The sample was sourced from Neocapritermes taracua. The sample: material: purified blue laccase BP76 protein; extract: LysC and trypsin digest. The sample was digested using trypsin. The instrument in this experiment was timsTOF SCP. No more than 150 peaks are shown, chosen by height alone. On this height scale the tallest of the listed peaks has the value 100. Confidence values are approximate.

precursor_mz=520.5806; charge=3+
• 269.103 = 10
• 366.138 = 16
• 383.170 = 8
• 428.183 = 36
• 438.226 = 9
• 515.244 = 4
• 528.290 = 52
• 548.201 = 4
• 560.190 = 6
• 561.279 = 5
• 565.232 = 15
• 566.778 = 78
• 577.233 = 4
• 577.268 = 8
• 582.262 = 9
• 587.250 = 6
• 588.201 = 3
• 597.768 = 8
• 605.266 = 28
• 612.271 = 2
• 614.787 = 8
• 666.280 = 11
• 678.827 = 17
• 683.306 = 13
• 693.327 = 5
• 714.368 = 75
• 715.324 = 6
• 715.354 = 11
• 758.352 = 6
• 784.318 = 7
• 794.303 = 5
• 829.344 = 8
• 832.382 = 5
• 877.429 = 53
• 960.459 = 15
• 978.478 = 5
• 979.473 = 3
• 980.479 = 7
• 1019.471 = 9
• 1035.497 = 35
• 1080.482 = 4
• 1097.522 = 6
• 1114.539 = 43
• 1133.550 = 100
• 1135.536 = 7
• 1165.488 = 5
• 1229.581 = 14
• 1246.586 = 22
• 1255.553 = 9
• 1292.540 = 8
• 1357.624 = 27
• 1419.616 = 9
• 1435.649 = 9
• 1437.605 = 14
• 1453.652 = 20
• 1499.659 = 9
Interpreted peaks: 528.29 y4 | 714.37 y5 +W | 877.43 y6 +Y | 978.48 y7 +T | 1035.50 y8 +G | 566.78 y9++ +P | 1246.59 y10 +N | 428.18 b4 | 582.26 b6 +PG | 683.31 b7 +T | 960.46 y7-H2O | 1114.54 y9-H2O | 614.79 y10-H2O++ | 1357.62 y11-NH3 | 678.83 y11-H2O++ | 565.23 b6-NH3 | 666.28 b7-NH3 | 829.34 b8-NH3 | 269.10 HM internal | 605.27 PGTYW internal | 979.47 y7 M+1
Sequence: ANQNPGTYWIHMK
Confidence in the match: 0.99
Chemical formula: C70H102N20O19S; Monoisotopic mass: 1558.7351 Da; Error: -9.7 ppm; Explained intensity: 61%; Backbone bonds with an ion: 7 of 12; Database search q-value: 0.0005; Measured neutral mass: 1558.720 Da; Cleavage: one end was not made by the enzyme; Order taken from the database: A1-Q3, I10-K13